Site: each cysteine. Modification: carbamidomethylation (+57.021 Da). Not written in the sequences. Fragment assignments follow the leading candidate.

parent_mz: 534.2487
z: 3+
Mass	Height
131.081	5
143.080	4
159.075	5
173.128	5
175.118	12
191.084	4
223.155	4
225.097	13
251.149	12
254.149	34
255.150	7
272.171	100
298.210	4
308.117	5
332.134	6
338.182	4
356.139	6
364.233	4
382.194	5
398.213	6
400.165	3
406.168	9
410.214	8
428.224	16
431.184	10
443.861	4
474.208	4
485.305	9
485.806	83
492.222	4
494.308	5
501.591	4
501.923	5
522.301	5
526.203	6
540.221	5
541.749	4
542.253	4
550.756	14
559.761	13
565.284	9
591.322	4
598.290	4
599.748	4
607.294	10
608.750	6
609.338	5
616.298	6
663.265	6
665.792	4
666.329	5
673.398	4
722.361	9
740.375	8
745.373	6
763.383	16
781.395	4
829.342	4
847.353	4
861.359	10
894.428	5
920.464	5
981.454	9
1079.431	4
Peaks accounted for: 175.118 (y1); 526.203 (y4); 663.265 (y5); 332.134 (y5++); 861.359 (y7); 431.184 (y7++); 1079.431 (y9); 540.221 (y9++); 608.750 (y10++); 443.861 (y11+++); 159.075 (b2); 522.301 (b5); 609.338 (b6); 740.375 (b7); 428.224 (y4-H3PO4); 565.284 (y5-H3PO4); 666.329 (y6-H3PO4); 763.383 (y7-H3PO4); 382.194 (y7-H3PO4++); 894.428 (y8-H3PO4); 981.454 (y9-H3PO4); 559.761 (y10-H3PO4++); 599.748 (y10-H2O++); 254.149 (b3-H2O); 591.322 (b6-H2O); 722.361 (b7-H2O); 410.214 (b8-H2O++); 920.464 (b9-H2O); 616.298 (b12-H3PO4++); 131.081 (a2); 494.308 (a5); 501.591 (parent-H3PO4+++); 223.155 (int LH-CO); 225.097 (int HS); 251.149 (int LH); 338.182 (int LHS); 356.139 (int HSM); 364.233 (int LLH); 255.150 (b3-H2O 13C); 501.923 (parent-H3PO4+++ 13C)
Call: ASLLHSMPTHSS[Phospho]PR - 90%; or ASLLHSMPTHS[Phospho]SPR - 5%
Same sequence; the site is what is uncertain.
Precursor error: +0.9 ppm
Matched intensity: 51%
Bonds covered: 9 of 13
Protein: CLIP-associating protein 2 (CLASP2, O75122)
Observed mass: 1599.724 Da

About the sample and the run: Taxon: Homo sapiens. Which instrument? Orbitrap Fusion.